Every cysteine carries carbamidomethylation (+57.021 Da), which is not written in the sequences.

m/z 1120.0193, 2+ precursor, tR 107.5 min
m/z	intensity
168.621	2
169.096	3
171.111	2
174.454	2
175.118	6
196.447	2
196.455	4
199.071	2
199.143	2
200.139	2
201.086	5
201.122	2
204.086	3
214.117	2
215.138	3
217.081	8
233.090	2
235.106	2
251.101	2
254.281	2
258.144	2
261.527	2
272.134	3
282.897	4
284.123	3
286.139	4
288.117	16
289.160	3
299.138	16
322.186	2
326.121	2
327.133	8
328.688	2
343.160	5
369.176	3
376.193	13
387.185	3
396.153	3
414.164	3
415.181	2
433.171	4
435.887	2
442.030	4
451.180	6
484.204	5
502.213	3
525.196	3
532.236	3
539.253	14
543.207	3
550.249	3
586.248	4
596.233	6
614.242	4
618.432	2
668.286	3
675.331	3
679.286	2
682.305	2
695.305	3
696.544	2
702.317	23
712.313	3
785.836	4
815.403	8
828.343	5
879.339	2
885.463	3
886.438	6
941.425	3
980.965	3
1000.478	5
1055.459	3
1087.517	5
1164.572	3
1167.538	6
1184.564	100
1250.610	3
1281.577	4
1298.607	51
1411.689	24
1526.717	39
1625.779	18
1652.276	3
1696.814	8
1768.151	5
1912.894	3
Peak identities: 175.118 is y1; 289.160 is y2; 376.193 is y3; 539.253 is y4; 702.317 is y5; 815.403 is y6; 886.438 is y7; 1000.478 is y8; 1087.517 is y9; 1184.564 is y10; 1298.607 is y11; 1411.689 is y12; 1526.717 is y13; 1625.779 is y14; 1696.814 is y15; 1912.894 is y17; 327.133 is b2; 414.164 is b3; 543.207 is b4; 614.242 is b5; 828.343 is b7; 941.425 is b8; 1055.459 is b9; 272.134 is y2-NH3; 1167.538 is y10-NH3; 1281.577 is y11-NH3; 396.153 is b3-H2O; 525.196 is b4-H2O; 596.233 is b5-H2O; 695.305 is b6-H2O; 299.138 is a2; 586.248 is a5; 171.111 is int(AV); 199.071 is int(SE-H2O); 201.086 is int(EA); 217.081 is int(SE); 233.090 is int(YS-H2O); 251.101 is int(YS); 286.139 is int(AVD); 288.117 is int(SEA); 343.160 is int(DLN); 387.185 is int(SEAV); 415.181 is int(EAVD); 451.180 is int(YSEA)
Candidate peptides: {"YYSEAVDLNPSNAIYYSNR": 0.99}
Modified residues: none | Chemical formula: C100H143N25O34 | Error: +0.5 ppm | Bonds covered: 17 of 18 | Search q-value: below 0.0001 | Precursor neutral mass: 2238.024 Da | Order taken from the database: none

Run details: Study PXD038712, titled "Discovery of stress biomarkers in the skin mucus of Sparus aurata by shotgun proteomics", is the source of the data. Sampled organism(s): Sparus aurata. Sample details: material: skin mucus; treatment: hypoxia. Digest: trypsin. The data come from Q Exactive.